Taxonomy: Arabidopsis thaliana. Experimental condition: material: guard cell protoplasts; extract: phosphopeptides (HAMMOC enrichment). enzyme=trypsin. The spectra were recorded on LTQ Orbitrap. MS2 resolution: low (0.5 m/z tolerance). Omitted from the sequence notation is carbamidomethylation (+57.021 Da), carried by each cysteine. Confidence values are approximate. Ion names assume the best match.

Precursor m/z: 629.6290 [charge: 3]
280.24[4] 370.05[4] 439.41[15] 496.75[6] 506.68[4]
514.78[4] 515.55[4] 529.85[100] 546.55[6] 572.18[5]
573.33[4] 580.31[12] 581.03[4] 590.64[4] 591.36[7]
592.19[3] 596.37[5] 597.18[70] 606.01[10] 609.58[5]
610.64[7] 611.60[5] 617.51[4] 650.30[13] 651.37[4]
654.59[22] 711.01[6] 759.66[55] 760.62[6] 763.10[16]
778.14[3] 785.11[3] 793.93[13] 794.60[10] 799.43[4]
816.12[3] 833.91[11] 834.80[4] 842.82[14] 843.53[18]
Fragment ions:
650.30,y6
654.59,y12++
711.01,y13++ +I
759.66,y14++ +P
842.82,y15++ +S[Phospho]
606.01,y16+++ +M
370.05,b3 +AMS[Phospho]
580.31,b5 +PI
793.93,y15-H3PO4++
833.91,y15-H2O++
529.85,y15-H3PO4+++
439.41,y8++ or b8-H2O++
597.18,precursor-H3PO4+++
651.37,y6 M+1
Candidate peptides:
1. AMS[Phospho]PISEVDVKPGFSSR [99%]
Modified residues: phosphorylation on S3
Elemental formula: C78H128N21O29PS
Calculated mass: 1885.8645 Da
Mass error: +0.3 ppm
Share of listed intensity explained: 71%
Stretches of unproven order: S6-K11, P12-R17